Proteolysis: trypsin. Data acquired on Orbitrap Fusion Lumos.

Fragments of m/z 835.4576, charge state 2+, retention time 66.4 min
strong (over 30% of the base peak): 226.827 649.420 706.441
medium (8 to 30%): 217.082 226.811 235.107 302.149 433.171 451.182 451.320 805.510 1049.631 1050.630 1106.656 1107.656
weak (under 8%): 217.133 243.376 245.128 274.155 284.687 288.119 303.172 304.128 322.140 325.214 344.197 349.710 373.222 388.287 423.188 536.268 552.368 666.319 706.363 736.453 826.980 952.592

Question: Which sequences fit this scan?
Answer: YASEIGPFVGPTK[TMTpro]
Confidence in the match: 0.99
Other possibilities: none close

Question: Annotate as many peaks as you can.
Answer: y1 +K[TMTpro] (451.32); y2 +T (552.37); y3 +P (649.42); y4 +G (706.44); y5 +V (805.51); y7 +PF (1049.63); y8 +G (1106.66); b2 +YA (235.11); b3 +S (322.14); b4 +E (451.18); b3-H2O (304.13); b4-H2O (433.17); a4 (423.19); internal SE (217.08); internal PF-CO (217.13); internal PF (245.13); internal ASE (288.12); internal GPF (302.15); internal PFV (344.20); y7 13C (1050.63)

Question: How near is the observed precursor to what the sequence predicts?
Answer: Calculation gives m/z 835.4597, hence an error of -2.5 ppm.